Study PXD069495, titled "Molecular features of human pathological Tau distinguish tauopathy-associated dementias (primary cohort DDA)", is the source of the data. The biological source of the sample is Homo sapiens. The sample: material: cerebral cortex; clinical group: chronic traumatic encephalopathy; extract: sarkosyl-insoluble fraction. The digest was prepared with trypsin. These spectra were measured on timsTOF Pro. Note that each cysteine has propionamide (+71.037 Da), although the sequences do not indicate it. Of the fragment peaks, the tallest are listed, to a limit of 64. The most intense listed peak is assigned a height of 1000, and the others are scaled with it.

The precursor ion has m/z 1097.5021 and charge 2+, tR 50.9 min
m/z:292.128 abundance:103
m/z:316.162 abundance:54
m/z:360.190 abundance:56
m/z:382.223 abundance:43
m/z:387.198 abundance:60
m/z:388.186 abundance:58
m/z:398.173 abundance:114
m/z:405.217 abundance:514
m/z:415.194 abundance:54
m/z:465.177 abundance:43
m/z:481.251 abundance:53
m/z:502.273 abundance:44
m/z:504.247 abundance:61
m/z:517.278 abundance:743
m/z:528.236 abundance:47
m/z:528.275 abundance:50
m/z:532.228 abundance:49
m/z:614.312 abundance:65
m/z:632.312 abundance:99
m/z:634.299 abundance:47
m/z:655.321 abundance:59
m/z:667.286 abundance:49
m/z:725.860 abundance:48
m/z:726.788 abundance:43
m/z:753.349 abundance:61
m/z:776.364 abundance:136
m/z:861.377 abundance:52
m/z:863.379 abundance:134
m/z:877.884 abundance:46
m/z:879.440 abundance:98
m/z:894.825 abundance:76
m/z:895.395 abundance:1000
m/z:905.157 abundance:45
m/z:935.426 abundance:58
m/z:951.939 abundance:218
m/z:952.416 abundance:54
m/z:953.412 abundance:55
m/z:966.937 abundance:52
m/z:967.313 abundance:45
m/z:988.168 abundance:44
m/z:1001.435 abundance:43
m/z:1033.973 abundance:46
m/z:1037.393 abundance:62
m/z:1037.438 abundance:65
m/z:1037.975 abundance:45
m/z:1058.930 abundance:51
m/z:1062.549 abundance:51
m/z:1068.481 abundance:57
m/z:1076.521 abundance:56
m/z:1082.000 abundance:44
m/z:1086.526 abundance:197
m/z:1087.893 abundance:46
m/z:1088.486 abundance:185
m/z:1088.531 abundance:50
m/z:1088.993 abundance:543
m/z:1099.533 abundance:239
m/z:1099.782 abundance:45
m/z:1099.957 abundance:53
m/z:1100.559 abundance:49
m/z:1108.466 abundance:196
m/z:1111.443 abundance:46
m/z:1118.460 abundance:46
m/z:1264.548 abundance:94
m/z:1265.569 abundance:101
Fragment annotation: 517.278 = y4 | 632.312 = y5 +D | 776.364 = y7 +GS | 863.379 = y8 +S | 1037.438 = y9 +C | 1108.466 = y10 +A | 1264.548 = y12 +GV | 895.395 = y17^2 | 951.939 = y18^2 +L | 292.128 = b2 +QY | 405.217 = b3 +L | 502.273 = b4 +P | 1086.526 = b10 | 316.162 = y2-NH3 | 387.198 = b3-H2O | 388.186 = b3-NH3 | 655.321 = b6-H2O | 1088.486 = precursor-H2O^2 | 1088.993 = precursor-NH3^2
Plausible peptides:
1) QYLPGNEQGVACSGSDPSWK (very high)
Molecular formula: C94H140N26O33S
Precursor error: +4.5 ppm
Source protein: Probable cytosolic iron-sulfur protein assembly protein CIAO1 (CIAO1, O76071)
Protein positions: 223-242
Protein's organism: Homo sapiens
Precursor neutral mass: 2192.990 Da
Residues the ladder does not order: Q1-Y2, G5-Q8, G9-V10, G14-S15, P17-K20